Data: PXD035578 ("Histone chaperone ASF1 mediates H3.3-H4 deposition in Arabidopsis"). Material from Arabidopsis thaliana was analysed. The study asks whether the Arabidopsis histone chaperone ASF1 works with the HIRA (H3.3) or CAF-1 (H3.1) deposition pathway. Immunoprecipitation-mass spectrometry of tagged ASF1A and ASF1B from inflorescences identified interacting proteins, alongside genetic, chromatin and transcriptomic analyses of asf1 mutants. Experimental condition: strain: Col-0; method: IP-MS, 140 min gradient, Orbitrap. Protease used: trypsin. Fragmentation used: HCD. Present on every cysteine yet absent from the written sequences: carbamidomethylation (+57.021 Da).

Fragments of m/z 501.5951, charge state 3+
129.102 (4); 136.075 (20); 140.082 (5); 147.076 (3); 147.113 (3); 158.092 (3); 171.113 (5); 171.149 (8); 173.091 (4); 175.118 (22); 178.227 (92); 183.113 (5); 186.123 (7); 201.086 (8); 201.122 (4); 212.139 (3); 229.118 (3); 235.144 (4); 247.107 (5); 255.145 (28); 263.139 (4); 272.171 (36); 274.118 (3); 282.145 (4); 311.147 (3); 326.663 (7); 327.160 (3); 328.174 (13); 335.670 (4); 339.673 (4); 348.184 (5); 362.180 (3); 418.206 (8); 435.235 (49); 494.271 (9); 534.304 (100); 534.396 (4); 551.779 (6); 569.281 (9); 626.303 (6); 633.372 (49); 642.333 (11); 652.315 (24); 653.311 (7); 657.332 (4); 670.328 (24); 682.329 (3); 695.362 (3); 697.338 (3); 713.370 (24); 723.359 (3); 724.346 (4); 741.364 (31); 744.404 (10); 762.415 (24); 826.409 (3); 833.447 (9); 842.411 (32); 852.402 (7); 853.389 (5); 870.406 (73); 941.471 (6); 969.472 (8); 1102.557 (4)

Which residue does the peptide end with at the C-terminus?
Arginine, symbol R.

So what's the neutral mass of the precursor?
1501.763 Da, which is the difference m/z − 1.00728 multiplied by 3.

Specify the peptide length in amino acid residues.
Number of residues: 14.

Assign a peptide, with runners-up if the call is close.
NGRPSGTAEVVYPR (prob. 0.99)

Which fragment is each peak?
y1 175.118, y2 272.171, y3 435.235, y4 534.304, y5 633.372, y6 762.415, y7 833.447, b3 328.174, b6 569.281, b7 670.328, b7^2+ 335.670, b8 741.364, b9 870.406, b10 969.472, y1-NH3 158.092, y2-NH3 255.145, y3-NH3 418.206, y6-H2O 744.404, b3-NH3 311.147, b7-H2O 652.315, b7-H2O^2+ 326.663, b8-H2O 723.359, b8-NH3 724.346, b8-H2O^2+ 362.180, b9-H2O 852.402, b9-NH3 853.389, a7 642.333, a8 713.370, a9 842.411, TA internal 173.091, AE internal 201.086, EV-CO internal 201.122, EV internal 229.118, VY-CO internal 235.144, VY internal 263.139, imm Y 136.075

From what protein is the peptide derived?
THO complex subunit 4D (ALY4, Q6NQ72), residues 129 to 142 (not unique: other genes encoding it, 2).

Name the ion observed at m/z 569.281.
The peak at m/z 569.281 belongs to b6, i.e. the first 6 residues (NGRPSG), charge 1+.

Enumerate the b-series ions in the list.
b3, b6, b7, b8, b9 and b10.